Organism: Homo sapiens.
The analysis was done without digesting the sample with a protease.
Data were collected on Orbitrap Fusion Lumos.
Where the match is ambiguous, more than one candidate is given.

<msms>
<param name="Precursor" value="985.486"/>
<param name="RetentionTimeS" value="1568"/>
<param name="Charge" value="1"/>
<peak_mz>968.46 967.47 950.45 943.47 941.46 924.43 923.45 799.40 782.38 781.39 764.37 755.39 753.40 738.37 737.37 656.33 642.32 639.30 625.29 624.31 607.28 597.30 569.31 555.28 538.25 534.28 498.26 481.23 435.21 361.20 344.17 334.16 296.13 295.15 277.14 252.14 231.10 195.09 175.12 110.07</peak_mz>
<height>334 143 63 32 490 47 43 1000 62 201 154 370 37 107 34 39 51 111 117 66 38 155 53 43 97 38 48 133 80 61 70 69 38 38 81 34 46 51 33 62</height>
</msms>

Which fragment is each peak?
110.07 imm H | 195.09 internal GH | 231.10 b2 | 296.13 internal TGH | 361.20 y2 | 498.26 y3 | 538.25 y4-NH3 | 555.28 y4 | 597.30 a6 | 607.28 b6-H2O | 625.29 b6 | 639.30 y5-NH3 | 656.33 y5 | 738.37 y6-NH3 | 753.40 a7 | 755.39 y6 | 764.37 b7-NH3 | 781.39 b7 | 967.47 p-H2O | 968.46 p-NH3

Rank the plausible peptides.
{"TEVTGHRW": "99%"}

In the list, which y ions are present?
y2, y3, y4, y5 and y6.